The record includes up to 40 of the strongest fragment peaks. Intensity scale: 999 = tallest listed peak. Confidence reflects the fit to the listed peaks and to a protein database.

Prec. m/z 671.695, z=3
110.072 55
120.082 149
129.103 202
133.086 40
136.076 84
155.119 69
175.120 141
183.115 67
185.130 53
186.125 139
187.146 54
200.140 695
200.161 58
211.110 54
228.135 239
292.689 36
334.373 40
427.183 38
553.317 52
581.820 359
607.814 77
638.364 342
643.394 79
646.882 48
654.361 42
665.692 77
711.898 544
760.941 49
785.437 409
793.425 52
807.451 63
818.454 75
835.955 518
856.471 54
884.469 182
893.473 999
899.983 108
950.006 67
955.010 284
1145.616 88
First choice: NLDTFFLGAAGVREVFTR, very strong
Modifications: none
Chemical formula: C92H141N25O26
Bonds covered: 10 of 17
Protein: Cobyrinate a,c-diamide synthase (cbiA, A0A1M6B9Z2)
Measured neutral mass: 2012.063 Da
Order taken from the database: A9-V12, R13-T17
Peak assignments: 120.082: F immonium; 175.120: y1; 200.140: a2; 211.110: b2-NH3; 228.135: b2; 427.183: b4-NH3; 553.317: y10^2; 581.820: y11^2; 638.364: y12^2; 665.692: prec-H2O^3; 711.898: y13^2; 785.437: y14^2; 807.451: y6; 835.955: y15^2; 884.469: y16-H2O^2; 893.473: y16^2; 950.006: y17^2; 1145.616: y11-NH3

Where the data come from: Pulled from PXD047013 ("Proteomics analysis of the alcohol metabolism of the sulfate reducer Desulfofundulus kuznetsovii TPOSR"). This one is from Desulfofundulus sp. TPOSR. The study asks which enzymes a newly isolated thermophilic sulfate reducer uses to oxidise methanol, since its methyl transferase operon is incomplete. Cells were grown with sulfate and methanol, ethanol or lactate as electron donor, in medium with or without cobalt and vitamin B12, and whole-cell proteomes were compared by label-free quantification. The sample: strain: TPOSR (DSM 110707); genome: GCF_011393055.1; material: cells; treatment: lactate (20 mM) as electron donor; time: mid-exponential phase. The digestion used trypsin. Mass spectrometer: Orbitrap Exploris 480. Fragmentation method: HCD.